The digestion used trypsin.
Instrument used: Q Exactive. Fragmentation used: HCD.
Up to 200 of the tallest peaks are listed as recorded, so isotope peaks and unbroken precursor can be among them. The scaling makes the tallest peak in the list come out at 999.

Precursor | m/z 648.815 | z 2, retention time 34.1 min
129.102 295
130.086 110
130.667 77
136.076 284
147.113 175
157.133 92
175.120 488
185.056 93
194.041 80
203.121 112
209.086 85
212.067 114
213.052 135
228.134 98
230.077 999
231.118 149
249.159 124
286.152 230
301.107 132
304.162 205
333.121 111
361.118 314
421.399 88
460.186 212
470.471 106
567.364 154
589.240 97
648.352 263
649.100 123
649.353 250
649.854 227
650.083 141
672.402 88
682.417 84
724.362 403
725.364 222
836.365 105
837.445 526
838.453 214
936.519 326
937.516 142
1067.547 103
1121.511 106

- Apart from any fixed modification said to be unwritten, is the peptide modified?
  No modifications to list.

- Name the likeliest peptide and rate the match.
  DNMVIYKEER
Certainty: very strong, 99%

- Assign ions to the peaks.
  136.076: immonium Y; 175.120: y1; 203.121: MV-28 internal; 212.067: b2-18; 213.052: b2-17; 230.077: b2; 231.118: MV internal; 286.152: y2-18; 304.162: y2; 333.121: a3; 361.118: b3; 460.186: b4; 724.362: y5; 725.364: y5 M+1; 837.445: y6; 838.453: y6 M+1; 936.519: y7; 937.516: y7 M+1; 1067.547: y8

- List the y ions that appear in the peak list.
  y1, y2, y5, y6, y7 and y8.

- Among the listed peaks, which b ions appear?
  b2, b3 and b4.